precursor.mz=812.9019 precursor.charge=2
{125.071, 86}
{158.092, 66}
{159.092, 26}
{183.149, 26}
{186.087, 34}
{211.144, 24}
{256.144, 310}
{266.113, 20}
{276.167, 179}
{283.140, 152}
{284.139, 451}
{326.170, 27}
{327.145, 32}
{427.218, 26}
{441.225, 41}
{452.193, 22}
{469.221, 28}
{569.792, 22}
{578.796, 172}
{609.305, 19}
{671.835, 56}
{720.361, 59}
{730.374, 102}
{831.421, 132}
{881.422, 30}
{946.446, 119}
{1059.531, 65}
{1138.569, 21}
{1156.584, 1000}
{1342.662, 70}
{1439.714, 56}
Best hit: NAPWPLDTPIEDTR (confident, 99%)
PTMs: none
Molecular formula: C72H109N19O24
Theoretical neutral mass: 1623.7893 Da
Cleavages seen: 8 of 13
Observed mass: 1623.789 Da
Matched peaks: {"y2": 276.17, "y6": 730.37, "y7": 831.42, "y8": 946.45, "y9": 1059.53, "y10": 1156.58, "y10^2": 578.80, "y11": 1342.66, "y11^2": 671.84, "y12": 1439.71, "y12^2": 720.36, "b2": 186.09, "b3": 283.14, "b4": 469.22, "y10-H2O": 1138.57, "y10-H2O^2": 569.79, "b3-NH3": 266.11, "b4-NH3": 452.19, "a2": 158.09, "a4": 441.23, "PL-CO internal": 183.15, "PL internal": 211.14, "PW-CO internal": 256.14, "PW internal": 284.14, "PLD internal": 326.17, "PLDT internal": 427.22, "PWPLD internal": 609.31, "imm W": 159.09}

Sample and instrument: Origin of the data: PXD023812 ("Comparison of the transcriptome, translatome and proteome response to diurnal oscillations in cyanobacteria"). Sample from Synechocystis sp. PCC 6803 substr. GT-I. Sample details: strain: PCC 6803 substrain GT-I; material: cells; medium: BG-11; setting: turbidostat photobioreactor, artificial day-night light regime, 7% CO2. For digestion, trypsin was used. Spectra from Q Exactive HF, fragmentation method HCD.